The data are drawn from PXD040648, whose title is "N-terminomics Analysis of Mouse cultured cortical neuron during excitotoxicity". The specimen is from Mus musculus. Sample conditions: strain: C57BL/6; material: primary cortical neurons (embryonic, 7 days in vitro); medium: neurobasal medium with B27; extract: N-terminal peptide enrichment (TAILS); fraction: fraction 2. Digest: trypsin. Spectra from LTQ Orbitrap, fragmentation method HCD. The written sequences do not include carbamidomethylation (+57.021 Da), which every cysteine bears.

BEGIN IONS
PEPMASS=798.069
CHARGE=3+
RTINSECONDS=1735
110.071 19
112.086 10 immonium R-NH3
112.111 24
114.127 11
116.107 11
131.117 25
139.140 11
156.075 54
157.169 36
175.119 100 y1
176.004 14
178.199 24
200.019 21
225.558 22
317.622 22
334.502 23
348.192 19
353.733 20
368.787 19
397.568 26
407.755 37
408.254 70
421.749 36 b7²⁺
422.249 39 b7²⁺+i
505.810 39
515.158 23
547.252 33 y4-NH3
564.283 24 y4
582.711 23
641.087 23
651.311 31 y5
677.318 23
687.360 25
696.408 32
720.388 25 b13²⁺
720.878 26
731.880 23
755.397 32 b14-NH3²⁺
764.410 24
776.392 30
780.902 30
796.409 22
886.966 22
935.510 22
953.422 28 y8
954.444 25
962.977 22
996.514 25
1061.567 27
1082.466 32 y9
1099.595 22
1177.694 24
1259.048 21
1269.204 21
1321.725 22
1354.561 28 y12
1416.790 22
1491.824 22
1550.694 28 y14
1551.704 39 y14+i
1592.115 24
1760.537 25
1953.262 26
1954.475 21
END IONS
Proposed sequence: LCK[+28.0313]AQGK[+28.0313]PVSGQESSQSPYER
Assignment confidence: very low, 35%
Competing matches: other, moderate, 65%
Precursor neutral mass: 2391.185 Da